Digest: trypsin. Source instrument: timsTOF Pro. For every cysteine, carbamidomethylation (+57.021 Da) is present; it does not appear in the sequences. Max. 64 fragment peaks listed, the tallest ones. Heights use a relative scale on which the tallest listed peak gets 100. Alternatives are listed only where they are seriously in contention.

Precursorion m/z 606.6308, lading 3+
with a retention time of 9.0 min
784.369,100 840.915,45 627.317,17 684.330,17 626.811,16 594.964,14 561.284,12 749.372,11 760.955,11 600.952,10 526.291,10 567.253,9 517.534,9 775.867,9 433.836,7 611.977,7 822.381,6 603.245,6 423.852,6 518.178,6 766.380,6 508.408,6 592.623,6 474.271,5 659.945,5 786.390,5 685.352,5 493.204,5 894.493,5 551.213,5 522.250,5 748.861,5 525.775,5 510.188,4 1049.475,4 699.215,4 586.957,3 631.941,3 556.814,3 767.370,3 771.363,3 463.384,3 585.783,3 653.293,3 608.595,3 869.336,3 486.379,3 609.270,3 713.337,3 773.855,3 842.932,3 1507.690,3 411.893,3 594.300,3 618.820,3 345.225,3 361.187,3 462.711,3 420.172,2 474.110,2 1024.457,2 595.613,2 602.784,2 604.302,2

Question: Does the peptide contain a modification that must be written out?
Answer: No modification to report.

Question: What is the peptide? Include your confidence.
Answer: HIAEDSDRKYEEVAR (0.99)

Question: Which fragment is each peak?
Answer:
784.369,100[y13 2+] 840.915,45[y14 2+] 627.317,17[y10 2+ isotope] 684.330,17[y11 2+] 626.811,16[y10 2+] 594.964,14[n/a] 561.284,12[n/a] 749.372,11[n/a] 760.955,11[n/a] 600.952,10[precursor-NH3 3+] 526.291,10[n/a] 567.253,9[n/a] 517.534,9[n/a] 775.867,9[y13-NH3 2+] 433.836,7[n/a] 611.977,7[n/a] 822.381,6[b14 2+] 603.245,6[n/a] 423.852,6[n/a] 518.178,6[n/a] 766.380,6[y6] 508.408,6[n/a] 592.623,6[n/a] 474.271,5[y4] 659.945,5[n/a] 786.390,5[n/a] 685.352,5[n/a] 493.204,5[n/a] 894.493,5[n/a] 551.213,5[n/a] 522.250,5[n/a] 748.861,5[y12 2+] 525.775,5[n/a] 510.188,4[n/a] 1049.475,4[n/a] 699.215,4[n/a] 586.957,3[n/a] 631.941,3[n/a] 556.814,3[n/a] 767.370,3[n/a] 771.363,3[n/a] 463.384,3[n/a] 585.783,3[n/a] 653.293,3[b6] 608.595,3[n/a] 869.336,3[n/a] 486.379,3[n/a] 609.270,3[n/a] 713.337,3[n/a] 773.855,3[n/a] 842.932,3[n/a] 1507.690,3[n/a] 411.893,3[n/a] 594.300,3[n/a] 618.820,3[n/a] 345.225,3[y3] 361.187,3[n/a] 462.711,3[b8 2+] 420.172,2[n/a] 474.110,2[n/a] 1024.457,2[n/a] 595.613,2[n/a] 602.784,2[n/a] 604.302,2[n/a]

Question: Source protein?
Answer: Tropomyosin 2 (TPM2, A0AC11B094), residues 153 to 167 (not unique: other genes encoding it, 1).

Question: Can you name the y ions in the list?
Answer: y3, y4, y6, y10, y11, y12, y13 and y14.